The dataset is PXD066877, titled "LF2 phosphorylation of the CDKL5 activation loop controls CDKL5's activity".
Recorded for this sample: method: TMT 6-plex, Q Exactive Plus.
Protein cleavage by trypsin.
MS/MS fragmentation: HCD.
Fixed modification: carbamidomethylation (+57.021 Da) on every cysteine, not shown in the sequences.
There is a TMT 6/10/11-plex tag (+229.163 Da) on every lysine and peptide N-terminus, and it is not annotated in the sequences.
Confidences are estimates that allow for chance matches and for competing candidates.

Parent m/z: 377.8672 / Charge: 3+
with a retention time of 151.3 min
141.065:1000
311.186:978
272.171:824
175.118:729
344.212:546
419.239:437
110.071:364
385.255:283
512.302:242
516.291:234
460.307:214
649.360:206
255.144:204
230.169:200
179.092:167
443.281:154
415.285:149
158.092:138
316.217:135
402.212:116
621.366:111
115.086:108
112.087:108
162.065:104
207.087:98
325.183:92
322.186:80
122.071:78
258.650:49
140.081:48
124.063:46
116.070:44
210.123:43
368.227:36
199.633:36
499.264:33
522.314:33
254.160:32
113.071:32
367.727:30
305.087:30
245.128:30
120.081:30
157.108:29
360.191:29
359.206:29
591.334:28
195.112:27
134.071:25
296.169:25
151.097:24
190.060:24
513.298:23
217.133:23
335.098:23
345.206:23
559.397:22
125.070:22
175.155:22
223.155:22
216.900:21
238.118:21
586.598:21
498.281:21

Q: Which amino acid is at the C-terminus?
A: It is arginine (R).

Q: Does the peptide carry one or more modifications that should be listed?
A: Yes. Modification list: phosphorylation on S3.

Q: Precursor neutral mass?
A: Mass (neutral) 1130.580 Da, computed as (m/z − 1.00728) × 3.

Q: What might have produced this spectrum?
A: NVS[Phospho]HIPR
How sure: 0.99

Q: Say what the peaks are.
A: Imm-H = 110.071, Imm-R-NH3 = 112.087, y1-H2O = 157.108, y1-NH3 = 158.092, y1 = 175.118, tag ion = 230.169, y2-H2O = 254.160, y2-NH3 = 255.144, y2 = 272.171, y5-H3PO4²⁺ = 296.169, a1 = 316.217, b4-H3PO4²⁺ = 325.183, b1 = 344.212, precursor-H3PO4³⁺ = 345.206, y3-NH3 = 368.227, y3 = 385.255, a2 = 415.285, b2 = 443.281, b3-H3PO4 = 512.302, y4 = 522.314, y5-H3PO4 = 591.334, b4-H3PO4 = 649.360

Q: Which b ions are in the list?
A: b1 and b2.

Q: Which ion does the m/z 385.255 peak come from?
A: mz=385.255; ion=y3; description=the last 3 residues (IPR), charge 1+

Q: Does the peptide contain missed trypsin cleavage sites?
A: No.

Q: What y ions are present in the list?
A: y1, y2, y3 and y4.